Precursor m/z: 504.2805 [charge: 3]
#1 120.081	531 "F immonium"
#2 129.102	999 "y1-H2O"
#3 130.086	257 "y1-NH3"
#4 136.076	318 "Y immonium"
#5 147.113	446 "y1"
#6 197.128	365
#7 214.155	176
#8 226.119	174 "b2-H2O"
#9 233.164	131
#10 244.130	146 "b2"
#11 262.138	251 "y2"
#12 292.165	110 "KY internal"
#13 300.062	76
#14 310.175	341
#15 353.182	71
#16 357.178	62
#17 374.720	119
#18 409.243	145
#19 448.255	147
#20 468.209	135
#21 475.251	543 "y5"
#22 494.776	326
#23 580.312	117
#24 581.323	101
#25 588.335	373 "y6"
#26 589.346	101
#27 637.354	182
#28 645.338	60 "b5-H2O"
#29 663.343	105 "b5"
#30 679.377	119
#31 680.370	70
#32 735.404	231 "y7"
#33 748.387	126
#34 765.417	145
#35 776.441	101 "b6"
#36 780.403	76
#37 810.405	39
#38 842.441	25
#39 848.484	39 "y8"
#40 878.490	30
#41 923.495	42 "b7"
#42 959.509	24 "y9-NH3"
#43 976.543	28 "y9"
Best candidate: DKYKQIFLGGVDK
ID confidence: very high, 99%
Mods: none | Formula: C70H111N17O20 | Monoisotopic mass: 1509.8191 Da | Mass error: +0.4 ppm

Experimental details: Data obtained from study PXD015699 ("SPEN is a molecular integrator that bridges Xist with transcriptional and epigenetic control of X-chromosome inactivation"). The biological material was derived from Mus musculus. Nuclear extracts from 50 million cells, sonication and Benzonase digestion, overnight GFP-trap magnetic agarose immunoprecipitation, five washes. Conditions of this sample: material: nuclear extract; extract: GFP-trap immunoprecipitate. Peptides were generated by digestion with trypsin. Fragmentation was carried out by HCD, with Q Exactive HF-X as the instrument.